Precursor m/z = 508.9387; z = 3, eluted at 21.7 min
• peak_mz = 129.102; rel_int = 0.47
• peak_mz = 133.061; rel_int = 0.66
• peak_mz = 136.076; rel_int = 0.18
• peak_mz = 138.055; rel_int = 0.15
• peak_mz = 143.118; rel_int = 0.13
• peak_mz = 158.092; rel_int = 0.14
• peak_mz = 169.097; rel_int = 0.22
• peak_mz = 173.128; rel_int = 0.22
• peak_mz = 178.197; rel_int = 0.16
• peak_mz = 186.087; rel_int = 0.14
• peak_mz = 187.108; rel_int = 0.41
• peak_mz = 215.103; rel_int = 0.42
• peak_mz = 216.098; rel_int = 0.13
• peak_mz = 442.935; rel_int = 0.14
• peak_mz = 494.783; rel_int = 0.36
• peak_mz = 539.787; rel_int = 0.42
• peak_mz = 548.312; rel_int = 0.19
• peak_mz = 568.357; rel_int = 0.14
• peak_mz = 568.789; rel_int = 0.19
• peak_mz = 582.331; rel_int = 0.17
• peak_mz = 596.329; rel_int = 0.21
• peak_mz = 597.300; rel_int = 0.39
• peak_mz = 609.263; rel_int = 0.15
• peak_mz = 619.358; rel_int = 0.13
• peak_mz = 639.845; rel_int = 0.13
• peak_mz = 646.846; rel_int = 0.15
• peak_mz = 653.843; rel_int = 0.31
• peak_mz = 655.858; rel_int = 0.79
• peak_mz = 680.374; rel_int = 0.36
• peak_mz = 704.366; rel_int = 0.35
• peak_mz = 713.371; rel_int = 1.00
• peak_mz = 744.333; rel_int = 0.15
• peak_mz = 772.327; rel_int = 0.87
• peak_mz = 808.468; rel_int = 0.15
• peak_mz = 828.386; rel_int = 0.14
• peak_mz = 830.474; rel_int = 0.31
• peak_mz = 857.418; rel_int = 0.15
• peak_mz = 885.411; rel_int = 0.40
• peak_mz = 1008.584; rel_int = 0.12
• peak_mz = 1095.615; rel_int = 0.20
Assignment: VDSQSSLKPVGHGIT (0.99)
Modified residues: none; Elemental formula: C65H109N19O23; Calculated mass: 1523.7944 Da; Error: -0.1 ppm; Matched intensity: 35%; Cleavages seen: 6 of 14; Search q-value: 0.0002; Protein match: DUF3700 domain-containing protein (LOC112290009, A0A2K1L939); Protein positions: 226-240; Neutral mass: 1523.794 Da; Order not shown by the fragments: S3-Q4, S6-L7, P9-T15
Ion assignments: [(713.37, "y14(2+)"), (655.86, "y13(2+)"), (215.10, "b2"), (187.11, "a2"), (680.37, "y7"), (704.37, "y14-H2O(2+)"), (1095.62, "y11"), (548.31, "y11(2+)"), (808.47, "y8"), (1008.58, "y10")]

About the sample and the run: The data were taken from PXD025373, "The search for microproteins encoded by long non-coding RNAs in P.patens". Sample from Physcomitrium patens. Endogenous peptide extraction as described previously; LC-MS/MS on a Q Exactive HF. Experimental condition: material: gametophore; extract: endogenous peptides. Prep note: protease digestion skipped. Data were collected with HCD fragmentation on Q Exactive HF.